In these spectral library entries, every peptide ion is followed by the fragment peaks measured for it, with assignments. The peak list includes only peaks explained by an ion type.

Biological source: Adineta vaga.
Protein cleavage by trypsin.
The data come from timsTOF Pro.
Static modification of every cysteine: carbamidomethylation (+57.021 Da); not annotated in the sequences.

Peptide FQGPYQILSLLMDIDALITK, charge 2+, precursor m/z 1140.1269
MZ:2279.238; rel:1.00; label:p
MZ:2004.110; rel:0.15; label:y18
MZ:1131.618; rel:0.11; label:p-NH3^2
MZ:834.414; rel:0.09; label:b7
MZ:1019.546; rel:0.06; label:y9
MZ:888.502; rel:0.06; label:y8
MZ:721.333; rel:0.05; label:b6
MZ:1147.610; rel:0.05; label:b10
MZ:947.499; rel:0.05; label:b8
MZ:361.245; rel:0.04; label:y3
MZ:1947.094; rel:0.04; label:y17
MZ:1332.751; rel:0.04; label:y12
MZ:660.392; rel:0.04; label:y6
MZ:1131.117; rel:0.03; label:p-H2O^2
MZ:1445.830; rel:0.03; label:y13
MZ:1034.536; rel:0.02; label:b9
MZ:545.368; rel:0.02; label:y5
MZ:446.204; rel:0.02; label:QGPY internal
MZ:2133.153; rel:0.02; label:b19
MZ:474.329; rel:0.02; label:y4
MZ:1558.931; rel:0.02; label:y14
MZ:773.485; rel:0.01; label:y7
MZ:1805.939; rel:0.01; label:b16
MZ:314.210; rel:0.01; label:ILS internal
MZ:389.183; rel:0.01; label:PYQ internal
Posterior probability: 99%

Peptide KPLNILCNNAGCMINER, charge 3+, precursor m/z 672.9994
MZ:879.383; rel:1.00; label:y7
MZ:662.328; rel:0.40; label:y5
MZ:679.452; rel:0.35; label:b6
MZ:531.288; rel:0.30; label:y4
MZ:566.366; rel:0.30; label:b5
MZ:822.360; rel:0.28; label:y6
MZ:534.289; rel:0.25; label:b9^2
MZ:418.206; rel:0.21; label:y3
MZ:950.416; rel:0.19; label:y8
MZ:953.524; rel:0.17; label:b8
MZ:1050.548; rel:0.14; label:b9-NH3
MZ:839.488; rel:0.12; label:b7
MZ:453.281; rel:0.08; label:b4
MZ:569.811; rel:0.08; label:b10^2
MZ:1195.634; rel:0.07; label:b11
MZ:1178.603; rel:0.07; label:b11-NH3
MZ:1067.570; rel:0.07; label:b9
MZ:411.683; rel:0.06; label:y6^2
MZ:1871.858; rel:0.05; label:y16-NH3
MZ:1321.501; rel:0.04; label:y11-NH3
MZ:1121.573; rel:0.04; label:b10-NH3
MZ:1064.470; rel:0.04; label:y9
MZ:475.714; rel:0.03; label:y8^2
Posterior probability: 99%

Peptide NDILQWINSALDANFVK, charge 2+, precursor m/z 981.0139
MZ:1078.552; rel:1.00; label:y10
MZ:343.161; rel:0.77; label:b3
MZ:770.384; rel:0.70; label:b6
MZ:1191.637; rel:0.61; label:y11
MZ:584.305; rel:0.60; label:b5
MZ:1961.010; rel:0.53; label:p
MZ:456.246; rel:0.48; label:b4
MZ:883.467; rel:0.46; label:b7
MZ:1377.713; rel:0.42; label:y12
MZ:964.507; rel:0.34; label:y9
MZ:693.356; rel:0.31; label:y6
MZ:1505.776; rel:0.31; label:y13
MZ:806.441; rel:0.30; label:y7
MZ:877.478; rel:0.28; label:y8
MZ:578.331; rel:0.18; label:y5
MZ:1618.859; rel:0.18; label:y14
MZ:507.294; rel:0.14; label:y4
MZ:567.278; rel:0.13; label:b5-NH3
MZ:1487.766; rel:0.13; label:y13-H2O
MZ:742.387; rel:0.13; label:a6
MZ:866.442; rel:0.12; label:b7-NH3
MZ:230.077; rel:0.10; label:b2
MZ:315.167; rel:0.09; label:a3
MZ:1488.738; rel:0.09; label:y13-NH3
MZ:428.232; rel:0.09; label:LQW internal
MZ:855.471; rel:0.09; label:a7
MZ:997.512; rel:0.09; label:b8
MZ:1174.609; rel:0.07; label:y11-NH3
MZ:1731.944; rel:0.07; label:y15
MZ:1360.694; rel:0.07; label:y12-NH3
MZ:556.309; rel:0.07; label:a5
MZ:1084.541; rel:0.07; label:b9
MZ:393.250; rel:0.06; label:y3
MZ:1601.830; rel:0.06; label:y14-NH3
MZ:1137.566; rel:0.05; label:b10-H2O
MZ:541.314; rel:0.04; label:ILQW internal
MZ:470.259; rel:0.04; label:DILQ internal
MZ:439.220; rel:0.04; label:b4-NH3
MZ:1268.659; rel:0.04; label:b11
MZ:355.237; rel:0.04; label:ILQ internal
Posterior probability: 99%